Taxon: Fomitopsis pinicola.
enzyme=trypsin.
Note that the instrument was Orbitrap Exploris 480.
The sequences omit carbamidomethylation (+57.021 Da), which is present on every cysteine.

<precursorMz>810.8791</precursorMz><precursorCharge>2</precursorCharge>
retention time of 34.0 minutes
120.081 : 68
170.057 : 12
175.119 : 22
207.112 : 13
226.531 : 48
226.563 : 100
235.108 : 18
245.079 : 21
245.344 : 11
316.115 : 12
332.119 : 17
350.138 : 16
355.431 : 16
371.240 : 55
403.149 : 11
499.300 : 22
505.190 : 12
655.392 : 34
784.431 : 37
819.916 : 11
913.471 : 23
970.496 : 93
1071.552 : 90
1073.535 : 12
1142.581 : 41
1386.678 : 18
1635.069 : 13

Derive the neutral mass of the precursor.
The m/z less the proton mass (1.00728), all multiplied by 2, is 1619.744 Da.

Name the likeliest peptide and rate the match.
FSDEATGEEGVQPVR - 0.99

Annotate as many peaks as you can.
- 175.119: y1
- 371.240: y3
- 499.300: y4
- 655.392: y6
- 784.431: y7
- 913.471: y8
- 970.496: y9
- 1071.552: y10
- 1142.581: y11
- 235.108: b2
- 350.138: b3
- 332.119: b3-H2O
- 207.112: a2
- 245.079: int(DE)
- 316.115: int(DEA)
- 403.149: int(SDEA)
- 120.081: Imm-F

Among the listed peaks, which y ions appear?
y1, y3, y4, y6, y7, y8, y9, y10 and y11.

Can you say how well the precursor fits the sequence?
The expected m/z is 810.8786, making the error +0.6 ppm.

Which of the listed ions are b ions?
b2 and b3.